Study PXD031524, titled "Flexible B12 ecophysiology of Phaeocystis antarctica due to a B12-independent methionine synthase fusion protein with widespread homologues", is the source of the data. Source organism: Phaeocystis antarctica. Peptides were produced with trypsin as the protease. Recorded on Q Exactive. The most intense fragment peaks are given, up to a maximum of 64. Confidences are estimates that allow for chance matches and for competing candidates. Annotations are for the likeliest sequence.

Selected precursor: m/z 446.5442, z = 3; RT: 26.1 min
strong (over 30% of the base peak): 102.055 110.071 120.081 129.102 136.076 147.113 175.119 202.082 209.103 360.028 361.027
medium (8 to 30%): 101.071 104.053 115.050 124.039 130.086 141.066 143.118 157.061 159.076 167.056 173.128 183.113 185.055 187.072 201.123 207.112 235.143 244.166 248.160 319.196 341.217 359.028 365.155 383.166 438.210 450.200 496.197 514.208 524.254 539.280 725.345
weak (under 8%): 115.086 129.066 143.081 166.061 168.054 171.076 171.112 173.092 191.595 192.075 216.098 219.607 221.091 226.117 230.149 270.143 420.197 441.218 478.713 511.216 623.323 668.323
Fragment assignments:
imm(Y) 136.076
y1-18 129.102
imm(H) 110.071
y1 147.113
imm(E) 102.055
b2 209.103
y2 248.160
y7 725.345
b5-18 496.197
b4-18 365.155
y5 539.280
b5 514.208
y1-17 130.086
b4 383.166
y3 319.196
imm(M) 104.053
y2-18 230.149
y5^2 270.143
y6 668.323
Shortlist: {"AHSSMVGEGYATK": "99%"}
Modified residues: none | Mass error: +2.0 ppm | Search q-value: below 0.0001 | From protein: Phosphoglycerate kinase (PANT1444_LOCUS7628, A0A7S0HER1) | Protein positions: 185-197 | Order not shown by the fragments: A1-H2, G9-Y10